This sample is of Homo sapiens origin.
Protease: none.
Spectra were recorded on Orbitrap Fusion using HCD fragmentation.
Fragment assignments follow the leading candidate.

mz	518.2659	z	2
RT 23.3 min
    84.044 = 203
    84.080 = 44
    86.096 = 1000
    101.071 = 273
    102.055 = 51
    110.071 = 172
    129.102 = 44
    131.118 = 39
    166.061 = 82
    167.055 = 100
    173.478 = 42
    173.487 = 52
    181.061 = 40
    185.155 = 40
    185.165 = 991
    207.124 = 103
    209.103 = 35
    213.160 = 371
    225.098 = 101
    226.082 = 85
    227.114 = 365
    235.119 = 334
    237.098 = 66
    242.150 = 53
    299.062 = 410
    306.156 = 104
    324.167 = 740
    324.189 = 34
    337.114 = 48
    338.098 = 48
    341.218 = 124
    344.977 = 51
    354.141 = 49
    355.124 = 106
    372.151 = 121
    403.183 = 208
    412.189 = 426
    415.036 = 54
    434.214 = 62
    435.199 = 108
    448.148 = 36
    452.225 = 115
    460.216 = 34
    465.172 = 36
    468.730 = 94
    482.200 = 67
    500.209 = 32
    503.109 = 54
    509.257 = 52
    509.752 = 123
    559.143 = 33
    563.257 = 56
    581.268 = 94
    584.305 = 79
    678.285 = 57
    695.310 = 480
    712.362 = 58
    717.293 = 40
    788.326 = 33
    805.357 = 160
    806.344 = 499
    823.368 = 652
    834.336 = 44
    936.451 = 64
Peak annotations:
ion	m/z
immonium L/I	86.096
a2	185.165
y3	324.167
y7	823.368
y7-NH3	806.344
y6	695.310
y7^2+	412.189
b2	213.160
y2	227.114
internal PH	235.119
immonium Q	101.071
y7-H2O^2+	403.183
immonium E-H2O	84.044
immonium H	110.071
y7-H2O	805.357
b3	341.218
precursor-NH3^2+	509.752
internal QNE	372.151
y4	452.225
y4-NH3	435.199
y3-H2O	306.156
internal PH-CO	207.124
y8^2+	468.730
y5	581.268
b5	584.305
y8	936.451
y4-H2O	434.214
b6	712.362
y6-NH3	678.285
y5-H2O	563.257
internal IQ	242.150
precursor-H2O^2+	509.257
immonium E	102.055
internal QNE-H2O	354.141
y2-H2O	209.103
b3-NH3	324.189
y8-NH3^2+	460.216
internal QNEQ	500.209
Rank 1: VIQNEQPHA 0.99
Mods: none | Calculated mass: 1034.5145 Da | Share of listed intensity explained: 83% | Backbone bonds with an ion: 7 of 8 | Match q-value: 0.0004 | From protein: Helicase-like transcription factor (HLTF, Q14527) | Residues: 787-795 | Protein's organism: Homo sapiens | Precursor neutral mass: 1034.517 Da | Residues the ladder does not order: H8-A9